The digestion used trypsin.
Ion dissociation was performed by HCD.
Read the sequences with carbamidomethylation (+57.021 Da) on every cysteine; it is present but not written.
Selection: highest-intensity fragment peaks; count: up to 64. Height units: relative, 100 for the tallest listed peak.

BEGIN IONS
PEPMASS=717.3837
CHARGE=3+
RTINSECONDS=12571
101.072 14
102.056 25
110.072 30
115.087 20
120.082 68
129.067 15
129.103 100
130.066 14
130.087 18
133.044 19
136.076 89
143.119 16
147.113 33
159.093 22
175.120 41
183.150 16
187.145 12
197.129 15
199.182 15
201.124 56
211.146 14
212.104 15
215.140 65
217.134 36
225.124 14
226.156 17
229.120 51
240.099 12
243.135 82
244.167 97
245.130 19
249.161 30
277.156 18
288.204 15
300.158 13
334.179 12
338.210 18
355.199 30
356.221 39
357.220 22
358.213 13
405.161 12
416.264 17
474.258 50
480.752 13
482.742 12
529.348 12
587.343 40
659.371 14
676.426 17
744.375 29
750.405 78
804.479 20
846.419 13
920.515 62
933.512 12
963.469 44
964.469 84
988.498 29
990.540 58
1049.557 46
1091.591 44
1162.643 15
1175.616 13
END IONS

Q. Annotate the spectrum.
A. 147.113 [y1+ +K]; 244.167 [y2+ +P]; 474.258 [y4+ +TE]; 587.343 [y5+ +I]; 750.405 [y6+ +Y]; 920.515 [y8+ +GL]; 1049.557 [y9+ +E]; 1162.643 [y10+ +L]; 744.375 [b6+]; 988.498 [b8+ +PF]; 129.103 [y1-H2O+]; 130.087 [y1-NH3+]; 226.156 [y2-H2O+]; 355.199 [y3-H2O+]; 229.120 [y4-NH3++]; 300.158 [int. LEG]; 334.179 [int. GLY]; 358.213 [int. PFL]; 405.161 [int. CPF]; 102.056 [E immonium]; 120.082 [F immonium]; 133.044 [C(cam) immonium]; 136.076 [Y immonium]

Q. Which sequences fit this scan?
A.
- LKDLNCPFLEGLYITEPK | 0.99

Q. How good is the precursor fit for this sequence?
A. Theoretical m/z 717.3783; mass error +7.6 ppm.